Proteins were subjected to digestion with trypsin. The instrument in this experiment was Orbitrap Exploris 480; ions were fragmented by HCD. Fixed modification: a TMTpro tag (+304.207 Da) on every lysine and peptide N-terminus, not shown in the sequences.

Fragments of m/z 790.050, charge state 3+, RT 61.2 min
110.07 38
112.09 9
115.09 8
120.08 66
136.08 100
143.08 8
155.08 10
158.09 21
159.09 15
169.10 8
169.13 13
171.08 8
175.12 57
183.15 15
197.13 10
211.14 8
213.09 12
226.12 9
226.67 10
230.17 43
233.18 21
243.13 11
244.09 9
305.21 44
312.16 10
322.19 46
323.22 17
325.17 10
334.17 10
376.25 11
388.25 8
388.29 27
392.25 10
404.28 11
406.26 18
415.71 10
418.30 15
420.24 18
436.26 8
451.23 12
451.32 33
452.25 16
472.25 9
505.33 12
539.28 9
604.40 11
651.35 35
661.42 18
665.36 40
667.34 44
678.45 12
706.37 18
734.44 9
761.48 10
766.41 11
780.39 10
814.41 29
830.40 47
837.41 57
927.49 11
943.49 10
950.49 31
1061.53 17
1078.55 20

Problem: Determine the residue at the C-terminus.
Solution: Arginine, R.

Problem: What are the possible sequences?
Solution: M(+15.99)SQYLESMQIGDTIEFR (prob. 0.99)

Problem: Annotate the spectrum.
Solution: {"112.09": "Imm-R-NH3", "120.08": "Imm-F", "136.08": "Imm-Y", "158.09": "y1-NH3", "175.12": "y1", "226.12": "y3(2+)", "243.13": "internal-LE", "305.21": "whole tag", "322.19": "y2", "451.23": "y3", "452.25": "b1", "539.28": "b2", "665.36": "y5", "667.34": "b3", "766.41": "b4-CH4SO", "780.39": "y6", "830.40": "b4", "837.41": "y7", "943.49": "b5", "950.49": "y8", "1061.53": "y9-NH3", "1078.55": "y9"}

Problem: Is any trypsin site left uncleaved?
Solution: Zero missed sites.

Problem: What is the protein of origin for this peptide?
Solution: NADH-cytochrome b5 reductase 3 (CYB5R3, P00387), residues 127 to 143.

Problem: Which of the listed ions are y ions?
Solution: y1, y2, y3, y5, y6, y7, y8 and y9.

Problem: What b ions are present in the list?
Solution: b1, b2, b3, b4 and b5.